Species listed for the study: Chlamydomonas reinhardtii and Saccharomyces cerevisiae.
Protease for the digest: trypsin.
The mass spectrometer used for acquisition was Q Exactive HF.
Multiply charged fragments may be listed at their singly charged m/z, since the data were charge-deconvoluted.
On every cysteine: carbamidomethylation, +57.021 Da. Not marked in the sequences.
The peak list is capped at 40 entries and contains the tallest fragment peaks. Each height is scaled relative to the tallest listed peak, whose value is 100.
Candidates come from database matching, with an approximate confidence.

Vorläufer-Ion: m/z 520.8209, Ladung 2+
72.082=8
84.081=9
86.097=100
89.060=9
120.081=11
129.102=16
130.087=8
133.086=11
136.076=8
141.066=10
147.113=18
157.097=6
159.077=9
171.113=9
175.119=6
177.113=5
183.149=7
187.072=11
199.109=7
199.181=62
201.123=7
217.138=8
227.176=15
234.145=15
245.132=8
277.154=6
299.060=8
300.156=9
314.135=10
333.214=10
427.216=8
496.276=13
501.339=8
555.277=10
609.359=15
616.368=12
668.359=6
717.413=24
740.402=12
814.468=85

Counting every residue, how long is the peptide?
9 amino acid residues.

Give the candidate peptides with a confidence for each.
ILPTDIQLK (confidence 99%)

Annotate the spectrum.
imm K-NH3 84.081
imm L/I 86.097
y1-H2O 129.102
y1-NH3 130.087
y1 147.113
PT-CO internal 171.113
PT internal 199.109
a2 199.181
b2 227.176
PTD internal 314.135
LPTD internal 427.216
y4 501.339
PTDIQ internal 555.277
y5 616.368
PTDIQL internal 668.359
y6 717.413
y7 814.468

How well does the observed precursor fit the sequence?
The error is -0.5 ppm relative to the theoretical m/z of 520.8211.

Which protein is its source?
Signal recognition particle subunit SRP68 (SRP68, P38687, Saccharomyces cerevisiae), residues 517 to 525.

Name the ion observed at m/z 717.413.
The ion y6 gives the peak at m/z 717.413; it corresponds to the last 6 residues (TDIQLK), charge 1+.